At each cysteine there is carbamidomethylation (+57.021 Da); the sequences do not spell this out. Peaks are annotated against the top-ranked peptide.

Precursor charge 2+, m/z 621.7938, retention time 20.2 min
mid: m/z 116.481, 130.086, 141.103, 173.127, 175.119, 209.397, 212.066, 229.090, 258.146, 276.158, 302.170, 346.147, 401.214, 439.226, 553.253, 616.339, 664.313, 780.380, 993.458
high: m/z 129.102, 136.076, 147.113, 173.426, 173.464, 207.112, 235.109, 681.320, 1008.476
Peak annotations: [(129.102, "y1-H2O"), (130.086, "y1-NH3"), (136.076, "imm Y"), (147.113, "y1"), (207.112, "a2"), (235.109, "b2"), (258.146, "y2-H2O"), (276.158, "y2"), (439.226, "y3"), (553.253, "y4"), (681.320, "y5"), (780.380, "y6"), (1008.476, "y8")]
Putative IDs:
* AYNNVQNYEK, probability 0.99
Modifications: none | Monoisotopic mass: 1241.5677 Da | Intensity explained: 59% | Backbone bonds with an ion: 7 of 9 | Species: Fusobacterium nucleatum

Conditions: Organism of origin: Fusobacterium nucleatum subsp. nucleatum ATCC 23726. Recorded for this sample: strain: ATCC 23726. enzyme=trypsin. MS/MS on Orbitrap Fusion, fragmentation by HCD.